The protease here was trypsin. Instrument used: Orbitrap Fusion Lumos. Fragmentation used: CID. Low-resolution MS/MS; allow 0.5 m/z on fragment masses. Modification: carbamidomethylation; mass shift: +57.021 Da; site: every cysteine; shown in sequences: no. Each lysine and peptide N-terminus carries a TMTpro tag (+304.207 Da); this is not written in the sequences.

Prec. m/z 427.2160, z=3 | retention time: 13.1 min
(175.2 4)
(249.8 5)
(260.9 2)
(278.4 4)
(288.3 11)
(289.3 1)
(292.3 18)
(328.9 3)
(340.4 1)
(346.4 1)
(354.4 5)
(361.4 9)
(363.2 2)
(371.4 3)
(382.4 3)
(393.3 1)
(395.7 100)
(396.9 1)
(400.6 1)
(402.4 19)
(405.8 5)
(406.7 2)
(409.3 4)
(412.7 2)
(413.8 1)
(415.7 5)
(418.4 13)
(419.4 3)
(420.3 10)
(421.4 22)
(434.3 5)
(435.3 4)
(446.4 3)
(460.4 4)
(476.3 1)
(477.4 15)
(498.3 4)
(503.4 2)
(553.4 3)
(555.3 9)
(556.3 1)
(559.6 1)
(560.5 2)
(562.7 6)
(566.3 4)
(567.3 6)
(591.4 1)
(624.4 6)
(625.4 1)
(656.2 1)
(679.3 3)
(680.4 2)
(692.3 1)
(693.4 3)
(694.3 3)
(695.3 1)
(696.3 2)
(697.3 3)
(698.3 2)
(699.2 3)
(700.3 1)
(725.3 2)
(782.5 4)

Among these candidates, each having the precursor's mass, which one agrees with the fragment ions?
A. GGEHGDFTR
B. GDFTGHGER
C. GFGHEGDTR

B, GDFTGHGER. Matching b and y ions: 4 for A, 15 for B and 4 for C.

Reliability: 0.98
Peak assignments:
ion	m/z
y1	175.2
y4^2	249.8
y5^2	278.4
y6^2	328.9
y3	361.4
y7^2	402.4
p-18^3	421.4
b2	477.4
y4	498.3
b8^2	553.4
y5	555.3
y5 M+1	556.3
b3	624.4
b3 M+1	625.4
b5	782.5